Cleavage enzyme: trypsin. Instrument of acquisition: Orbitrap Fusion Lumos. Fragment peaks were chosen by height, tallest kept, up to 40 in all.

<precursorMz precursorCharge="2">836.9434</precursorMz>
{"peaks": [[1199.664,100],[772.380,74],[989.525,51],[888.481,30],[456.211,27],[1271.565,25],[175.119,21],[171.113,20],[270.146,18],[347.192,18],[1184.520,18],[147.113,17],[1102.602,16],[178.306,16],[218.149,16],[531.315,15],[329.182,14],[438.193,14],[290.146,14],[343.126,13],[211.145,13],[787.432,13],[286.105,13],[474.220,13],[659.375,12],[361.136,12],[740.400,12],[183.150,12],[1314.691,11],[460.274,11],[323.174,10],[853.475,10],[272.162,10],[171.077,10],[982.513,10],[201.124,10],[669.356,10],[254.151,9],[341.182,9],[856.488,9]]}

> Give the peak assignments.
y11+ 1199.664; y9+ 989.525; y8+ 888.481; b5-H2O+ 456.211; b2+ 171.113; y3+ 347.192; y1+ 147.113; y10+ 1102.602; y2+ 218.149; y5+ 531.315; y3-H2O+ 329.182; int(PL) 211.145; y7+ 787.432; b5+ 474.220; y6+ 659.375; int(GTSD) 361.136; int(PL-CO) 183.150; y12+ 1314.691; y4+ 460.274; b3+ 272.162; y2-NH3+ 201.124; int(PLTTQQ) 669.356; b3-H2O+ 254.151; b4-H2O+ 341.182

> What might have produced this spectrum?
LGTSDPLTTQQAIEAK - firm

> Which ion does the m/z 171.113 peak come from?
m/z: 171.113 | Ion: b2+ | Description: the first 2 residues (LG), charge 1+

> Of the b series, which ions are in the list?
b2, b3 and b5.